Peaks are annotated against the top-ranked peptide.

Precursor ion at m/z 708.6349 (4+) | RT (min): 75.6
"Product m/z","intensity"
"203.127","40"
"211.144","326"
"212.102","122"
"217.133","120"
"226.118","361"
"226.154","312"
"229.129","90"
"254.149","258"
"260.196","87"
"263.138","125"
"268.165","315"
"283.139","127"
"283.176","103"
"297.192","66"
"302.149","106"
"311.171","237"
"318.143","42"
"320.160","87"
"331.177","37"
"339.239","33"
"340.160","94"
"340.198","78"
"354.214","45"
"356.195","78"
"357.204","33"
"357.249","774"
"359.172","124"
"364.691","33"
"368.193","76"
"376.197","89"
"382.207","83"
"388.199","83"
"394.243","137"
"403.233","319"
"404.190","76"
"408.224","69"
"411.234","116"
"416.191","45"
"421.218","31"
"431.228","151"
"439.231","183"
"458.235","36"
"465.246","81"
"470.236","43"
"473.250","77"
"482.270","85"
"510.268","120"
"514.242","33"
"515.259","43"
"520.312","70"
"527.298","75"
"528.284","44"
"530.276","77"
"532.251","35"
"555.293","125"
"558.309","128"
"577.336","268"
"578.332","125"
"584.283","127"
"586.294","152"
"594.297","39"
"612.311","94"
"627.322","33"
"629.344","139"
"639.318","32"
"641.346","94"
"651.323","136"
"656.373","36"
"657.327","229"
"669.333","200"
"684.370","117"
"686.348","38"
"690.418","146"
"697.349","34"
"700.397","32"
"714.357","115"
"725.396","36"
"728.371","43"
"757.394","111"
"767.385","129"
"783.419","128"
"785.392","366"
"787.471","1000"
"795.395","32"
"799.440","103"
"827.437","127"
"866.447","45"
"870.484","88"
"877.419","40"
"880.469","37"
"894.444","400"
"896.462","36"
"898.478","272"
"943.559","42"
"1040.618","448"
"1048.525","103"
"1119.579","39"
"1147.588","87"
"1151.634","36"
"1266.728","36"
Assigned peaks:
y(7) 787.47
y(3) 357.25
y(10) 1040.62
b(10) 785.39
b(3) 226.12
GIP internal 268.17
b(11) 898.48
y(5) 577.34
PGV internal 254.15
PGVG internal 311.17
b(8) 657.33
b(6) 439.23
PLGY internal 431.23
y(6) 690.42
a(8) 629.34
y(7)^2 394.24
b(10)-H2O 767.39
GPQ internal 283.14
PFGGPQ internal 584.28
PGVGPF internal 555.29
GPFG internal 359.17
GGP internal 212.10
b(7) 510.27
a(6) 411.23
a(10) 757.39
GPF internal 302.15
GGPQ internal 340.16
a(11) 870.48
y(2) 260.20
a(7) 482.27
b(5) 382.21
PGVGG internal 368.19
y(4) 520.31
PGVGP internal 408.22
a(5) 354.21
PLGYP internal 528.28
b(9) 728.37
GYP internal 318.14
y(9) 943.56
b(11)-H2O 880.47
b(14) 1151.63
y(3)-H2O 339.24
b(8)-H2O 639.32
b(6)-H2O 421.22
Potential peptides:
  APGVGGAFAGIPGVGPFGGPQPGVPLGYPIK (prob. 99%)
Modified residues: none | Calculated monoisotopic mass: 2830.5170 Da | Matched intensity: 59% | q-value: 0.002 | Protein: Elastin (ELN, P15502) | Protein positions: 179-209 | Taxon: Homo sapiens | Residues whose order the peaks leave open: A1-G3, V4-G5, P12-V14, G15-Q21, G23-V24, I30-K31

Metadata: organism=Homo sapiens. Recorded for this sample: material: skin, hip; extract: insoluble ECM fraction (CNBr digest). Protein digestion was performed with trypsin. Analysis was carried out on LTQ Orbitrap Velos.